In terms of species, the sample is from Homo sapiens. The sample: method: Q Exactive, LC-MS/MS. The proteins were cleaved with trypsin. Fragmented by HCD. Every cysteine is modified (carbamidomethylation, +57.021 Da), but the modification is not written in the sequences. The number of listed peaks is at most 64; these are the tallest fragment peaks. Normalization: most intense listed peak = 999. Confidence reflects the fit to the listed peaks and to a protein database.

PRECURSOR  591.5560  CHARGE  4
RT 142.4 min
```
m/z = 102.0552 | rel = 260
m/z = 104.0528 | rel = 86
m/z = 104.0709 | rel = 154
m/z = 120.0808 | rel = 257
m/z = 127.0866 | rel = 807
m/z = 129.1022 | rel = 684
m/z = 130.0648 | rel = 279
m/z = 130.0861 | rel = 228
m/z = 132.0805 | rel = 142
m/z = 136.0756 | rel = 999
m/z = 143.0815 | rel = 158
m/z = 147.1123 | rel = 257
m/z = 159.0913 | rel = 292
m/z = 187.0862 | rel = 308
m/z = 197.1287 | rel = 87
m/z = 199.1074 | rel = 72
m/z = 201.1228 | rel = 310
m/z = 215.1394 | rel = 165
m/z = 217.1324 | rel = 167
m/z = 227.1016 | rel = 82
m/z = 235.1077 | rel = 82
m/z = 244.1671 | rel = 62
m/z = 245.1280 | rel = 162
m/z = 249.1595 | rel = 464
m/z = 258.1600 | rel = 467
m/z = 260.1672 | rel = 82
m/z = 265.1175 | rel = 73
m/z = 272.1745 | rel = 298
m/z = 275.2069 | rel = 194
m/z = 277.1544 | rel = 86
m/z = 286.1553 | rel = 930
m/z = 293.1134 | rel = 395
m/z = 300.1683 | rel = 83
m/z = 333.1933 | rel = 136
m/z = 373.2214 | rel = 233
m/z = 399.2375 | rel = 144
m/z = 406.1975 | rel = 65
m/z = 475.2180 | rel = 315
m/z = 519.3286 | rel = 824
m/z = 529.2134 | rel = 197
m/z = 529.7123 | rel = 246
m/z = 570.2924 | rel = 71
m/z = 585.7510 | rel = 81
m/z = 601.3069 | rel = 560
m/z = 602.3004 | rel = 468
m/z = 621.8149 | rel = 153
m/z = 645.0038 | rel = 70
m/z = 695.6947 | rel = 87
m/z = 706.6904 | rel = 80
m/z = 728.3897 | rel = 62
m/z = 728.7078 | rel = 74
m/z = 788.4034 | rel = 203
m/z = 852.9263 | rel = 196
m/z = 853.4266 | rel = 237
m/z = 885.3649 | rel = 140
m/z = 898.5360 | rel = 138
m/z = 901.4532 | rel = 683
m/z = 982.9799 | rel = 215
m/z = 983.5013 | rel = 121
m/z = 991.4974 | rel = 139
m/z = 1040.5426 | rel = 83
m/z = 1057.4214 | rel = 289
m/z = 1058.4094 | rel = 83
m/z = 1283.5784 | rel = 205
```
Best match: VWIYPEGTRNDN(deam)GDLLPFKK (confidence 65%); VWIYPEGTRN(deam)DNGDLLPFKK (confidence 25%)
From protein: 1-acyl-sn-glycerol-3-phosphate acyltransferase beta (AGPAT2, O15120)
Observed mass: 2362.195 Da
Fragment assignments for the leading candidate: 102.0552: Imm-E; 120.0808: Imm-F; 129.1022: y1-H2O; 130.0861: y1-NH3; 136.0756: Imm-Y; 147.1123: y1; 159.0913: Imm-W; 199.1074: int PE-CO; 217.1324: int PF-CO; 227.1016: int PE; 245.1280: int PF; 249.1595: int IY-CO; 258.1600: a2; 260.1672: y4 2+; 272.1745: int WI-CO; 275.2069: y2; 277.1544: int IY; 286.1553: b2; 300.1683: int WI; 373.2214: int PFK; 399.2375: b3; 519.3286: y4; 601.3069: y16 3+; 788.4034: b6; 852.9263: y15 2+; 853.4266: y15 2+ M+1; 901.4532: y16 2+; 982.9799: y17 2+